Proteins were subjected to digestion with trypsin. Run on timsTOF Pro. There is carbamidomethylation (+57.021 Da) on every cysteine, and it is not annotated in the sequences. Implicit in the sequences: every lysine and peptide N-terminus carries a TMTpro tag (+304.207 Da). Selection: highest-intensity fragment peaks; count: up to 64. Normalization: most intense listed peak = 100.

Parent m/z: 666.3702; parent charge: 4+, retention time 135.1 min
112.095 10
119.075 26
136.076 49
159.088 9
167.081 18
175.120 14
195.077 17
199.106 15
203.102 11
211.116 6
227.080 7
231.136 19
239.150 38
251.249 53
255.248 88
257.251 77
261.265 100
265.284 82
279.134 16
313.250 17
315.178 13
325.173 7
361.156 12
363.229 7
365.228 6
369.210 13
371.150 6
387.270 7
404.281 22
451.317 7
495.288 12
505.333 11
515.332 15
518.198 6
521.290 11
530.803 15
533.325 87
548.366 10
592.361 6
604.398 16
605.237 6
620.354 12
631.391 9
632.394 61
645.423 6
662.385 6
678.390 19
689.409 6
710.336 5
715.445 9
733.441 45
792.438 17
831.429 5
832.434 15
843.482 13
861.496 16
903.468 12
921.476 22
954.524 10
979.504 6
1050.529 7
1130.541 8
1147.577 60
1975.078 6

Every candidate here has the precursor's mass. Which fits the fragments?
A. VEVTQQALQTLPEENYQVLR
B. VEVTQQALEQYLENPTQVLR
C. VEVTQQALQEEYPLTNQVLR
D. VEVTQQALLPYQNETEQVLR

A, sequence VEVTQQALQTLPEENYQVLR. b and y ions that find a matching peak: 13 for A, 8 for B, 8 for C and 8 for D.

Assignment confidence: 90%
Peaks accounted for: [(136.076, "Imm-Y"), (175.120, "y1"), (387.270, "y3"), (404.281, "b1"), (505.333, "a2"), (515.332, "y4"), (533.325, "b2"), (604.398, "a3"), (632.394, "b3"), (678.390, "y5"), (715.445, "b4-H2O"), (733.441, "b4"), (792.438, "y6"), (843.482, "b5-H2O"), (861.496, "b5"), (903.468, "y7-H2O"), (921.476, "y7"), (1050.529, "y8"), (1130.541, "y9-NH3"), (1147.577, "y9")]